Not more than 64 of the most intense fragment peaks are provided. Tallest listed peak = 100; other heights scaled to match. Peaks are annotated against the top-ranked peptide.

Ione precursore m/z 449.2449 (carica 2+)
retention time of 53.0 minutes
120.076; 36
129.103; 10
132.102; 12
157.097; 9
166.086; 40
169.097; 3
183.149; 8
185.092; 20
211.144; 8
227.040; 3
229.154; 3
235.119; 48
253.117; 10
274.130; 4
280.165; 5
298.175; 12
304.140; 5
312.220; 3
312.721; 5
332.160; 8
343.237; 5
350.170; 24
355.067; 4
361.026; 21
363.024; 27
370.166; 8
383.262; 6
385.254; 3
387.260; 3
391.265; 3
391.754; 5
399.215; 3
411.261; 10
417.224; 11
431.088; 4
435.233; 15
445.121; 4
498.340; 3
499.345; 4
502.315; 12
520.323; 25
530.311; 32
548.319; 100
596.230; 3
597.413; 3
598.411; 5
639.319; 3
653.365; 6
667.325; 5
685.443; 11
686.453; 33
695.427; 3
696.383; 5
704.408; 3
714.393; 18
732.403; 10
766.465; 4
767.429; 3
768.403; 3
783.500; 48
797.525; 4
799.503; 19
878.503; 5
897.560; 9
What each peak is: internal PS-CO 157.097 | y1 166.086 | internal LP-CO 183.149 | internal PS 185.092 | internal LP 211.144 | b2 235.119 | y2 253.117 | internal PSL-H2O 280.165 | internal PSL 298.175 | b3-H2O 304.140 | y3-H2O 332.160 | y3 350.170 | internal PSLL 411.261 | b4-H2O 417.224 | b4 435.233 | a5 520.323 | b5-H2O 530.311 | b5 548.319 | a7 704.408 | b7-H2O 714.393 | b7 732.403
Proposed peptide: HPSLLPSF
Match probability: 99%
Mods: none
Chemical formula: C43H64N10O11
Calculated mass: 896.4756 Da
Precursor error: -0.4 ppm
Intensity explained: 54%
Taxon: Homo sapiens

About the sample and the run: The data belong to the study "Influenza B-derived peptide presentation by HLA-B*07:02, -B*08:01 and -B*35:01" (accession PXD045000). Sampled organism(s): Homo sapiens. Conditions of this sample: strain: C1R.B*07:02; material: B-lymphoblastoid cells; genotype: transfected with HLA-B*07:02; treatment: uninfected; extract: HLA class I peptides immunopurified with W6/32 antibody; fraction: pool 6. Keep in mind that nobody digested this sample with a protease before measuring it. Acquired on Q Exactive.